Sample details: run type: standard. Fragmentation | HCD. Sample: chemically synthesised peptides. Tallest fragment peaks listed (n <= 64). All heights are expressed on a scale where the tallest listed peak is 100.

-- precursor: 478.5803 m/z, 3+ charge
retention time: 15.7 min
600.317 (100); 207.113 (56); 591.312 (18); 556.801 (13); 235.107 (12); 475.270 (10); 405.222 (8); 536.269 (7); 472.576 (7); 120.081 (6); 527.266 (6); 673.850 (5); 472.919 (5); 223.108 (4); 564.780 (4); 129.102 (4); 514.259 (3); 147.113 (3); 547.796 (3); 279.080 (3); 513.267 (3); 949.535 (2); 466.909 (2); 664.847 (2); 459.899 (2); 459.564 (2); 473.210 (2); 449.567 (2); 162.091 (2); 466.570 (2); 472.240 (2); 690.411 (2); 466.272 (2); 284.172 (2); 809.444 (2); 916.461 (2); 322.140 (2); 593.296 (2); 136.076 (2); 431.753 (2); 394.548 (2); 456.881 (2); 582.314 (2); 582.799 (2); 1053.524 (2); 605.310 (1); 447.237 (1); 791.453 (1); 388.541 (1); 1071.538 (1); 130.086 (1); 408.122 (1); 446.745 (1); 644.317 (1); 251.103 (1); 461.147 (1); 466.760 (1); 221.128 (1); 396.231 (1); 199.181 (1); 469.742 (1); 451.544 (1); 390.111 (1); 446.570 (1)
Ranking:
  SFSYSATHRIHK (0.99)
Mods: none
Formula: C64H96N20O18
Monoisotopic mass: 1432.7211 Da
Intensity explained: 75%
Measured neutral mass: 1432.719 Da
Explained peaks: 120.081 F immonium, 129.102 y1-H2O, 130.086 y1-NH3, 136.076 Y immonium, 147.113 y1, 207.113 a2, 223.108 internal-SY-CO, 235.107 b2, 251.103 internal-SY, 284.172 y2, 322.140 b3, 396.231 y6++, 431.753 y7++, 449.567 y11+++, 466.760 y8-NH3++, 472.576 prec-H2O+++, 475.270 y8++, 547.796 y9-H2O++, 556.801 y9++, 591.312 y10-H2O++, 600.317 y10++, 644.317 b11++, 664.847 y11-H2O++, 673.850 y11++, 690.411 y5, 949.535 y8